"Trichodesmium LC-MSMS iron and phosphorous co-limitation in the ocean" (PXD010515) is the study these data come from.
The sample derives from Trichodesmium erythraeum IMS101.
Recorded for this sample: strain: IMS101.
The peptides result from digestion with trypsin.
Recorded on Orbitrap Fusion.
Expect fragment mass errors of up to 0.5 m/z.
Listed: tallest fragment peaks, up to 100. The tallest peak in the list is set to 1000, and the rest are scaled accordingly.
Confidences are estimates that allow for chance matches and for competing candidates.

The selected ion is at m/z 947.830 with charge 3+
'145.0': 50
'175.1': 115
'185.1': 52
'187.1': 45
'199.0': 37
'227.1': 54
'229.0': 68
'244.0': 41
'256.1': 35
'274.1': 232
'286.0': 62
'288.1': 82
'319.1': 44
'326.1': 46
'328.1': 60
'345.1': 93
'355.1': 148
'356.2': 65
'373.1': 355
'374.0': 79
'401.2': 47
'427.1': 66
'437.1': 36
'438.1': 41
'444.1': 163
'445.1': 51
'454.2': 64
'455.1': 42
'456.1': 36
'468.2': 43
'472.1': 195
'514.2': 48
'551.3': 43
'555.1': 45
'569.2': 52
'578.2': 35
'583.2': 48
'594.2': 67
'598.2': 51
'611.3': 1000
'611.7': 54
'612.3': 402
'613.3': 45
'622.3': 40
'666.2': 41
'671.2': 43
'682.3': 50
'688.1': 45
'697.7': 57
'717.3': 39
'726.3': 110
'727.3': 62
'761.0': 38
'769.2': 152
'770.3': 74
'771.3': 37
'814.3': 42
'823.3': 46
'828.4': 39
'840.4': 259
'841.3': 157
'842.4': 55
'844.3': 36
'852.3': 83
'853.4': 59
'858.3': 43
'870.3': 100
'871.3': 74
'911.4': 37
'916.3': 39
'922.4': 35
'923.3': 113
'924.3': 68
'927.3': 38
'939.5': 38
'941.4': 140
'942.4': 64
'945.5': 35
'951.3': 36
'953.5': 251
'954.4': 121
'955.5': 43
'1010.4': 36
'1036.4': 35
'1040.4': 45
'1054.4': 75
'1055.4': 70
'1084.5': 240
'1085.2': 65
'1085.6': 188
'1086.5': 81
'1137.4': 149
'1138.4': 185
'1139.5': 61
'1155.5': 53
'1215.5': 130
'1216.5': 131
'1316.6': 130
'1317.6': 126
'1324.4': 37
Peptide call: SGEVVPEKIDGETALTMMLNDPLLIR, secure
Mods: none; Molecular formula: C123H209N31O41S2; Calculated mass: 2840.4664 Da; Bonds covered: 19 of 25; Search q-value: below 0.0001; Organism: Trichodesmium erythraeum; Measured neutral mass: 2840.468 Da; Residues the ladder does not order: S1-G2, E7-I9, G11-T13, A14-L15
Fragment assignments:
- y1, 175.1
- y2, 288.1
- y3, 401.2
- y4, 514.2
- y5, 611.3
- y6, 726.3
- y7, 840.4
- y8, 953.5
- y9, 1084.5
- y10, 1215.5
- y11, 1316.6
- y20(2+), 1137.4
- b2, 145.0
- b3, 274.1
- b4, 373.1
- b5, 472.1
- b6, 569.2
- b9, 939.5
- b10, 1054.4
- b13(2+), 671.2
- y7-NH3, 823.3
- b4-H2O, 355.1
- b5-H2O, 454.2
- b9-NH3, 922.4
- b17-H2O(2+), 870.3
- a4, 345.1
- a5, 444.1
- b4 13C, 374.0
- y6 13C, 727.3
- y7 13C, 841.3
- y8 13C, 954.4
- y11 13C, 1317.6